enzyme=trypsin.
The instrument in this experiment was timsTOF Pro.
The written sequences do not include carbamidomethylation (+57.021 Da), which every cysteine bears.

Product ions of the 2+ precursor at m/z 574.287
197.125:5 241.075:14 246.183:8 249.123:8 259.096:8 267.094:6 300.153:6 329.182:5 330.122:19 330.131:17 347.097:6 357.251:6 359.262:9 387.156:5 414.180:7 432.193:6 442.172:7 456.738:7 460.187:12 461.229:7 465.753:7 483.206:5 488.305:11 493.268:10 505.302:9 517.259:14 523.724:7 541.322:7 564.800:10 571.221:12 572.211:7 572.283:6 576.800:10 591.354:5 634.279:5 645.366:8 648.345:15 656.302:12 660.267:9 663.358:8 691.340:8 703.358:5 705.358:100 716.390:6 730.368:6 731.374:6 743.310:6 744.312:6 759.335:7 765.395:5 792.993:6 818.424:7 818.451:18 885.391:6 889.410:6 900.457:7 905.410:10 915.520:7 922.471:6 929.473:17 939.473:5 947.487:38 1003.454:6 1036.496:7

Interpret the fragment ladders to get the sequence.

With a charge of 2+, the precursor at m/z 574.287 amounts to 1146.559 Da as a neutral molecule.

y ladder as read from the C-terminus, with water plus a proton (19.018) as the base:
y2 246.183: +227.165 = tentatively K + V, order unknown
y3 359.262: +113.079 = L/I
y4 488.305: +129.043 = E
y5 648.345: +160.040 = C(+57.02)
y6 705.358: +57.013 = G
y7 818.451: +113.093 = L/I
y8 947.487: +129.036 = E
Intact peptide (MH+) less the final y ion: 200.08 = tentatively A + E, order unknown

b ions, from the N-terminus, starting at a proton (1.007):
b 330.131: +329.124 = residues left unassigned
b 660.267: +330.136 = residues left unassigned

These steps get as far as <200.08>ELGCEL<227.165>, leaving the gaps open. Any L could be I.

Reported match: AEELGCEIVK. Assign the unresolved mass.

- AE: calculated 200.080, observed 200.08
- VK: calculated 227.163, observed 227.165
Total: 1146.559 Da calculated, 1146.559 Da from the precursor.

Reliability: very strong
What each peak is:
mz,ion
246.183,y2
300.153,int ELG
330.131,b3
359.262,y3
460.187,int ELGC
488.305,y4
648.345,y5
660.267,b6
705.358,y6
818.451,y7
929.473,y8-18
947.487,y8